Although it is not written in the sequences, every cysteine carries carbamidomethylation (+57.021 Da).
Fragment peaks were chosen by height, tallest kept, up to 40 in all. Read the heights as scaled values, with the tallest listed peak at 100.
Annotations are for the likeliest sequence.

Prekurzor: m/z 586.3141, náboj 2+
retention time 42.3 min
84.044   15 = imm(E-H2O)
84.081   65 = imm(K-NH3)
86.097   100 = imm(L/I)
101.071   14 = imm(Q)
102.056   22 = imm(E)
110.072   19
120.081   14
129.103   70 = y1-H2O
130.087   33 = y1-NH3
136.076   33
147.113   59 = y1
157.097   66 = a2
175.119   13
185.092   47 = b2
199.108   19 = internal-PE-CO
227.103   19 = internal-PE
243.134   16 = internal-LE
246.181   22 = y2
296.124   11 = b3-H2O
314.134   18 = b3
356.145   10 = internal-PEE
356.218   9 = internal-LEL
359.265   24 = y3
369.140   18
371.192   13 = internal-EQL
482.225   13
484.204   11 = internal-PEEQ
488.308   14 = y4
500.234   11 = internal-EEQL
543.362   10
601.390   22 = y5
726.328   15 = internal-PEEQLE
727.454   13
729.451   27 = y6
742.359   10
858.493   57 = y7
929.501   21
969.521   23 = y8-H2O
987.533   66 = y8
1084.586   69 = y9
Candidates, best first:
  SPEEQLELVK - 99%
Modifications: none
Chemical formula: C51H86N12O19
Calculated monoisotopic mass: 1170.6132 Da
Mass error: +0.4 ppm
Intensity explained: 85%
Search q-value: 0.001
Protein: Carbamate kinase (yqeA, A0A0B7GV03)
Observed mass: 1170.614 Da
Termini: one end was not made by the enzyme
Stretches of unproven order: none

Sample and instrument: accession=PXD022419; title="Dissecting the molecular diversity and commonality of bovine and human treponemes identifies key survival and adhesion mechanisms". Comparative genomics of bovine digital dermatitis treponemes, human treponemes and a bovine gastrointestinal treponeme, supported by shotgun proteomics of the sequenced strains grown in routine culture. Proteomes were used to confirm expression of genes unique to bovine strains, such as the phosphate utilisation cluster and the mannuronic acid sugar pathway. The sample: organism: Treponema phagedenis; material: cell pellet. Enzyme: trypsin. Data were collected on Q Exactive.